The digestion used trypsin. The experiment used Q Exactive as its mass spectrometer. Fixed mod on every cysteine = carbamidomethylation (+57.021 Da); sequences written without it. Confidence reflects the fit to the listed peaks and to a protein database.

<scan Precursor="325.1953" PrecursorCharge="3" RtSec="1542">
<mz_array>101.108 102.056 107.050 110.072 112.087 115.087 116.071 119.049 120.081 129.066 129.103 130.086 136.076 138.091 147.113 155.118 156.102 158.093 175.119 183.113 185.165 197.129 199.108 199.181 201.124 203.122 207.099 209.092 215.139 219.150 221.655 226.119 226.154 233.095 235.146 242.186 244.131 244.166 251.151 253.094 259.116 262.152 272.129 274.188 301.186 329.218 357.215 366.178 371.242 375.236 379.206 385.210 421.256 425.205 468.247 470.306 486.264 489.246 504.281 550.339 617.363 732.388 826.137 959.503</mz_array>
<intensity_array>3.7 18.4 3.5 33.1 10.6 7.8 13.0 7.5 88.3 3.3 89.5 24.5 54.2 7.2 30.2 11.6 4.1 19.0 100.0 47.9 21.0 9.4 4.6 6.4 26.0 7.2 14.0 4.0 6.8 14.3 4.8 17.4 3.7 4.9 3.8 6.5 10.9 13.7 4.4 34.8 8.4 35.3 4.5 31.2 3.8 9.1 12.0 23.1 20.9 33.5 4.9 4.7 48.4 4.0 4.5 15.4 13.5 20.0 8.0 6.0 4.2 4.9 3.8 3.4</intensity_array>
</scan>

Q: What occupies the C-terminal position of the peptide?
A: Arginine, R.

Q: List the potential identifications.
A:
#1 IKDIEISR [85%]
#2 LKDEILSR [15%]
The fragments do not clearly separate these candidates.

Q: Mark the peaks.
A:
175.119 y1
262.152 y2
375.236 y3
158.093 y1-NH3
102.056 E immonium
486.264 y4-H2O
357.215 b3
244.131 y4-NH3^2+
112.087 R-NH3 immonium
329.218 a3
504.281 y4
242.186 b2
732.388 y6
617.363 y5
101.108 K immonium

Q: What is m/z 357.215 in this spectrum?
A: The peak at m/z 357.215 is assigned to b3, which represents the first 3 residues (IKD), charge 1+.

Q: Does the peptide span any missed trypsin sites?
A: 1 skipped, after K2.

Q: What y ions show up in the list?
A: y1, y2, y3, y4, y5 and y6.

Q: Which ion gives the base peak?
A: m/z 175.119 is identified as y1, representing the last residue (R), charge 1+.